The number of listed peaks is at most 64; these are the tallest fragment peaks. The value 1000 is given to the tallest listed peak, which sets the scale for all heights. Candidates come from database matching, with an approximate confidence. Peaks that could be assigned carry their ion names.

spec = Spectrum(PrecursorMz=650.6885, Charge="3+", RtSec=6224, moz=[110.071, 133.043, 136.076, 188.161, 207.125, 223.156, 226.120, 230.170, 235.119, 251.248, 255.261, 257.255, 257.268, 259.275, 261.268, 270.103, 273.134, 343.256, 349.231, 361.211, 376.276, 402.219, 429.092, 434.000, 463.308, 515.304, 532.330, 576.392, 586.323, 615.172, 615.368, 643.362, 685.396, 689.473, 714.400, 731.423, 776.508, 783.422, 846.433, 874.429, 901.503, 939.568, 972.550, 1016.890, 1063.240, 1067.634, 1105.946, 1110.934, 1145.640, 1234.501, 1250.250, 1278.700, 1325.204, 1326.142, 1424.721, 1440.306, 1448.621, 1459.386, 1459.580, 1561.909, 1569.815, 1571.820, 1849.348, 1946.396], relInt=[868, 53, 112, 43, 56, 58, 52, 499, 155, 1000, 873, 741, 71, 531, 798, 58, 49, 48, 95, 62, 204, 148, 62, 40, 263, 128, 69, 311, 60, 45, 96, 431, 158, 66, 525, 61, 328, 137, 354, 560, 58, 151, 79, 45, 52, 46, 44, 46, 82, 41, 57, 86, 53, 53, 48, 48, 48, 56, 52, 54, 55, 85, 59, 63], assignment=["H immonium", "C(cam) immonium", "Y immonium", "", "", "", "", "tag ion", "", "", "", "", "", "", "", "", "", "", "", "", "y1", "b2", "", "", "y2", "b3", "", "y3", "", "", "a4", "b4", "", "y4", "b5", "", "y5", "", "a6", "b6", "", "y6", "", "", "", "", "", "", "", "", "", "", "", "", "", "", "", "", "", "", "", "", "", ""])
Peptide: (+229.16)-GDIQAC(+57.02)HYSIISK(+229.16) [99%]
Modified residues: a TMT 6/10/11-plex tag on the N-terminus, carbamidomethylation on C6 and a TMT 6/10/11-plex tag on K13 | Elemental formula: C80[13C]8H142N20[15N]2O25S | Theoretical neutral mass: 1949.0446 Da | Mass error: -0.5 ppm | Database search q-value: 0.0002 | Order not fixed by the main ion series: G1-D2

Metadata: Sample species: Mytilus galloprovincialis. The sample: run type: fraction series; material: gills; mixed conditions: control, solvent control (acetone) and TDCPP 10 µg/L at 7 and 28 days; extract: high pH reversed-phase peptide fraction; fraction: fraction 7. Digestion protease: trypsin. Instrument: LTQ Orbitrap Elite.